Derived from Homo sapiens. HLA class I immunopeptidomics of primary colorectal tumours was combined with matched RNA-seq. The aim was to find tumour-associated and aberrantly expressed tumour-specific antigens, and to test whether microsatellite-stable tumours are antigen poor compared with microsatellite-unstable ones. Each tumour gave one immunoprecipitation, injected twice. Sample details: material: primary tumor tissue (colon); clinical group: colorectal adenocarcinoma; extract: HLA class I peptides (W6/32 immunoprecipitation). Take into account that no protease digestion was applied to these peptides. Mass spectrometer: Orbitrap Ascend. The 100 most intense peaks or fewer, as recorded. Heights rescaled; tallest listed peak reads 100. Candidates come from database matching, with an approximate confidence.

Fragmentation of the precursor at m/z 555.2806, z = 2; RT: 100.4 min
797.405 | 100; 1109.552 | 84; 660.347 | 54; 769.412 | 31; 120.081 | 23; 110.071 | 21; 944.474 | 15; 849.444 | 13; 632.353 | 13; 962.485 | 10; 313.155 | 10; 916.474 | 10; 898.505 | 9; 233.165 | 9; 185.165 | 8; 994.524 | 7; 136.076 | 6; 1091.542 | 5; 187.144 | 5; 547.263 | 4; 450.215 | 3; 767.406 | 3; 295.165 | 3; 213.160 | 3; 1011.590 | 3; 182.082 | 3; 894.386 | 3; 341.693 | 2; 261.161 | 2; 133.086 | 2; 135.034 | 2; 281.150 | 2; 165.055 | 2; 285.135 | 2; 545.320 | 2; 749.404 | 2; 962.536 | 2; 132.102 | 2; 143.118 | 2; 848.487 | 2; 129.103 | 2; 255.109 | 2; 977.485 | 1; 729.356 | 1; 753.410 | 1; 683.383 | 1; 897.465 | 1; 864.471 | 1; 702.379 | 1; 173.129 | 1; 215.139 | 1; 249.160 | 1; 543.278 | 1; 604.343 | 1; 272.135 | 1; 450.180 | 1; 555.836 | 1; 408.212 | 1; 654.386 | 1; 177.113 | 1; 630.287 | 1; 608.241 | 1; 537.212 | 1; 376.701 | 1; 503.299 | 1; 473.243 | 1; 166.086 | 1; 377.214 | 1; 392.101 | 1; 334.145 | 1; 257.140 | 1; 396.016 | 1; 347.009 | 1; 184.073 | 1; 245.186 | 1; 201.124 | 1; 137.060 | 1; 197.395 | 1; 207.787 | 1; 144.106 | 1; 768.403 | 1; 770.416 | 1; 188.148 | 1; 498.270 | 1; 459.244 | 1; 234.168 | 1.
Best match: DRFAGLHFF, very strong, 99%
Modified residues: none
Precursor mass error: +1.1 ppm
Explained intensity: 72%
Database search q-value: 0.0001
Protein match: Hydroxyacyl-coenzyme A dehydrogenase, mitochondrial (HADH, Q16836)
Species: Homo sapiens
Order not shown by the fragments: F3-G5
Marked peaks: 110.071 = Imm-H, 120.081 = Imm-F, 166.086 = y1, 255.109 = b2-17, 257.140 = internal HF-28, 272.135 = b2, 285.135 = internal HF, 313.155 = y2, 450.215 = y3, 547.263 = b5, 632.353 = a6, 660.347 = b6, 769.412 = a7, 770.416 = a7 isotope, 797.405 = b7, 916.474 = a8, 944.474 = b8, 994.524 = y8, 1109.552 = precursor